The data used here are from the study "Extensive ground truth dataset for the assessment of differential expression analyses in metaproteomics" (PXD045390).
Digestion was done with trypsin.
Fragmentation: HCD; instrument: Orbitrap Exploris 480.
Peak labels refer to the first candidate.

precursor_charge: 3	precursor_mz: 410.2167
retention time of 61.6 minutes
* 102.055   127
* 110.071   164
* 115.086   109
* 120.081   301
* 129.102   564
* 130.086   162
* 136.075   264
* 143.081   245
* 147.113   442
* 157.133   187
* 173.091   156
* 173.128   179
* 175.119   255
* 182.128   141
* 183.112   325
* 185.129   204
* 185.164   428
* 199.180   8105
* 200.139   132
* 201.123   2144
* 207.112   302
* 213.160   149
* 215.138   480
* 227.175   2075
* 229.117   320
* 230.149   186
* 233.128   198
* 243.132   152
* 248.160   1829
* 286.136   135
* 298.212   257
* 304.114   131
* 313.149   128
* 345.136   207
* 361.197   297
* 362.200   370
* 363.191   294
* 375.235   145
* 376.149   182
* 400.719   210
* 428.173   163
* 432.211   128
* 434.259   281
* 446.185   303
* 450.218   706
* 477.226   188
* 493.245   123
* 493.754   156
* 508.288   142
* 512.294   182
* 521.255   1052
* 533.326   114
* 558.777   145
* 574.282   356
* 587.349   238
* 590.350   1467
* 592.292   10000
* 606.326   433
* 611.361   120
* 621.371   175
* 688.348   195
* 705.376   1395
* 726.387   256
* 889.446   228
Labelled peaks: y(1)+ +R (175.119); y(3)+ +LS (375.235); y(4)+ +H (512.294); y(5)+ +V (611.361); y(6)+ +D (726.387); y(7)+ +Y (889.446); y(8)++ +P (493.754); b(2)+ +IE (243.132); a(2)+ (215.138); immonium E (102.055); immonium H (110.071); immonium Y (136.075)
Possible identities: {"IEPYDVHLSR": "90%"}
Elemental formula: C55H85N15O17
Calculated mass: 1227.6248 Da
Backbone bonds with an ion: 7 of 9
Neutral mass: 1227.628 Da
Order not fixed by the main ion series: I1-E2, L8-S9
Probably co-isolated: DLGVSSIK, 2+, precursor 409.73. Ions: y(1)+ (147.113); b(2)+ (229.117); b(3)+ (286.136); y(4)+ (434.259); y(5)+ (533.326); y(6)+ (590.350)